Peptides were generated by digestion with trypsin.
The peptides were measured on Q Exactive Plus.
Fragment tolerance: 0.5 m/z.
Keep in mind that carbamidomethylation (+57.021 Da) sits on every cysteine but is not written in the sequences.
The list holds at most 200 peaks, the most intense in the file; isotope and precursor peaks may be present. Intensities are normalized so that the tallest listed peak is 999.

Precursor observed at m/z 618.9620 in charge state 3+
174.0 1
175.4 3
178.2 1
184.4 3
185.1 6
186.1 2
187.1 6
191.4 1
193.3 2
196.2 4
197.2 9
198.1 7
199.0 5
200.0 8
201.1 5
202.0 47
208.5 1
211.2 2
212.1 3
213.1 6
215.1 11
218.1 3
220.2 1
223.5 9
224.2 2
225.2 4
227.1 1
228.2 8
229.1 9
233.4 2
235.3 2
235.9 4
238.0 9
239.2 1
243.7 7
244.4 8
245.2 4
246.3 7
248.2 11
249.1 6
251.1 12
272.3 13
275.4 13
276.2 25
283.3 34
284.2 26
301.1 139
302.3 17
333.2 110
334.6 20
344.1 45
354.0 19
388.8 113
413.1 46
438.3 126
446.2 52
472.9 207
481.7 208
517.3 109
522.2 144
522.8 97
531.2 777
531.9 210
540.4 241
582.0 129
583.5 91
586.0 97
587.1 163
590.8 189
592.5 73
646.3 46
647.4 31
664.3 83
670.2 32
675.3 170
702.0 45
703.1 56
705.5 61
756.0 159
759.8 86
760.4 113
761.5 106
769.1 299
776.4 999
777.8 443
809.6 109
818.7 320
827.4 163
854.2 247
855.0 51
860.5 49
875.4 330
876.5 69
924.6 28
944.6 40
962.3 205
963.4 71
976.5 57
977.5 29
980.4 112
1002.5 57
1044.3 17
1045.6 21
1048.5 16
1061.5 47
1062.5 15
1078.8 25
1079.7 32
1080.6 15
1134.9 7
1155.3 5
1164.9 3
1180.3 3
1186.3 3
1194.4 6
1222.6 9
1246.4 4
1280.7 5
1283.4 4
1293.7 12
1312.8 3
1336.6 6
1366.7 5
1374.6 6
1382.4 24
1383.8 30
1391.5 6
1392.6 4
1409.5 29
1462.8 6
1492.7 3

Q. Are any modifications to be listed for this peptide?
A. No.

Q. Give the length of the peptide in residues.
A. Number of residues: 17.

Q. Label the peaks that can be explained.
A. 276.2 [y2 +EK], 333.2 [y3 +G], 446.2 [y4 +L], 675.3 [y6 +ND], 776.4 [y7 +T], 388.8 [y7^2], 875.4 [y8 +V], 438.3 [y8^2], 976.5 [y9 +T], 777.8 [y14^2], 827.4 [y15^2 +V], 202.0 [b2 +NS], 301.1 [b3 +V], 517.3 [b5 +DT], 664.3 [b6 +F], 980.4 [b9 +NTT], 1079.7 [b10 +V], 540.4 [b10^2], 590.8 [b11^2 +T], 1409.5 [b13 +ND], 705.5 [b13^2], 769.1 [y14-18^2], 818.7 [y15-18^2], 283.3 [b3-18], 646.3 [b6-18], 760.4 [b7-18], 481.7 [b9-18^2], 1061.5 [b10-18], 531.2 [b10-18^2], 582.0 [b11-18^2], 876.5 [y8 13C], 977.5 [y9 13C], 1062.5 [b10-18 13C], 1080.6 [b10 13C]

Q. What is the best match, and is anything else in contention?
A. NSVDTFNTTVTNDLGEK
Confidence: 0.99